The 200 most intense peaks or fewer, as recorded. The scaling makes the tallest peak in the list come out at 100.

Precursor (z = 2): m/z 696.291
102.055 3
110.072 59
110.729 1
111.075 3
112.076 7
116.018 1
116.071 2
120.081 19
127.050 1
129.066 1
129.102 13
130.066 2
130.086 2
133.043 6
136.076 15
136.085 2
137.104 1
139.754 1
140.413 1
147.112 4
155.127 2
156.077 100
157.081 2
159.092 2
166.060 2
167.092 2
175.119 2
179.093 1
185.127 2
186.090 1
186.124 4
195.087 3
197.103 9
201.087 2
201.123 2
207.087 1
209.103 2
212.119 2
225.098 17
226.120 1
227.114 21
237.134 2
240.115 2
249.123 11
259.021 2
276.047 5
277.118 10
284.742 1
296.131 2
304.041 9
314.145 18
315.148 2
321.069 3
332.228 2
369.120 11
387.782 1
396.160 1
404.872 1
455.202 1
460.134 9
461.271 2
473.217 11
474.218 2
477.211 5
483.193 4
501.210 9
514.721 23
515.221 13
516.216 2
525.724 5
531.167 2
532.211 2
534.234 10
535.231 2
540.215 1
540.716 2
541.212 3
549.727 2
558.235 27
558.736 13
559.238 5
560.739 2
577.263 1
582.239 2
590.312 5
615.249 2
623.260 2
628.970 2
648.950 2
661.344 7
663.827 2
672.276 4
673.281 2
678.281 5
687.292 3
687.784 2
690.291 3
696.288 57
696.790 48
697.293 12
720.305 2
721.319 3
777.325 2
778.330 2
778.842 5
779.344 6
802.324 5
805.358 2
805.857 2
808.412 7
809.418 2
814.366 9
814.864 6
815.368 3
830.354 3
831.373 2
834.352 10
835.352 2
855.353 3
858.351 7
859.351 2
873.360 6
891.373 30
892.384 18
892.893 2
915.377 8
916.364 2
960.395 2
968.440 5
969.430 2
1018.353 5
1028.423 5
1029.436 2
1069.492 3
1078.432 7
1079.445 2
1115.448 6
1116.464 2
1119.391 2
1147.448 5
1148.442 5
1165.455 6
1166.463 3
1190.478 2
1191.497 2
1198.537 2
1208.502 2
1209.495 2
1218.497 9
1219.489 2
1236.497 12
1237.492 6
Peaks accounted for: 156.08 -> y1, 227.11 -> y2, 314.15 -> y3, 477.21 -> y4, 534.23 -> y5, 720.31 -> y6, 777.33 -> y7, 834.35 -> y8, 891.37 -> y9, 1028.42 -> y10, 514.72 -> y10^2, 1115.45 -> y11, 277.12 -> b2, 501.21 -> b4, 558.24 -> b5, 615.25 -> b6, 672.28 -> b7, 858.35 -> b8, 915.38 -> b9, 1078.43 -> b10, 1165.46 -> b11, 1236.50 -> b12, 209.10 -> y2-18, 296.13 -> y3-18, 516.22 -> y5-18, 873.36 -> y9-18, 483.19 -> b4-18, 540.22 -> b5-18, 1147.45 -> b11-18, 1218.50 -> b12-18, 249.12 -> a2, 473.22 -> a4, 830.35 -> a8, 1208.50 -> a12, 687.29 -> precursor-18^2, 687.78 -> precursor-17^2, 696.29 -> precursor^2, 167.09 -> int(HG-28), 195.09 -> int(HG), 197.10 -> int(SH-28), 207.09 -> int(SH-18), 225.10 -> int(SH), 102.06 -> imm E, 110.07 -> imm H, 120.08 -> imm F, 136.08 -> imm Y, 159.09 -> imm W, 111.08 -> imm H iso1, 157.08 -> y1 iso1, 315.15 -> y3 iso1, 474.22 -> a4 iso1, 515.22 -> y10^2 iso1, 559.24 -> b5 iso1, 673.28 -> b7 iso1, 696.79 -> precursor^2 iso1, 697.29 -> precursor^2 iso2, 778.33 -> y7 iso1, 835.35 -> y8 iso1, 859.35 -> b8 iso1, 892.38 -> y9 iso1, 1148.44 -> b11-18 iso1, 1166.46 -> b11 iso1, 1237.49 -> b12 iso1
Candidate: FESHGGGWGYSAH [secure]
Chemical formula: C63H78N18O19 | Bond coverage: 11 of 12 | Neutral mass: 1390.567 Da | Order taken from the database: F1-E2

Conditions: The sample comes from Homo sapiens. The sample: material: formalin-fixed paraffin-embedded tumor tissue; clinical group: diffuse large B-cell lymphoma; mixed: patient tumor and super-SILAC cell line standard; extract: tryptic peptides, strong anion exchange fractionation. The experiment used HCD for fragmentation.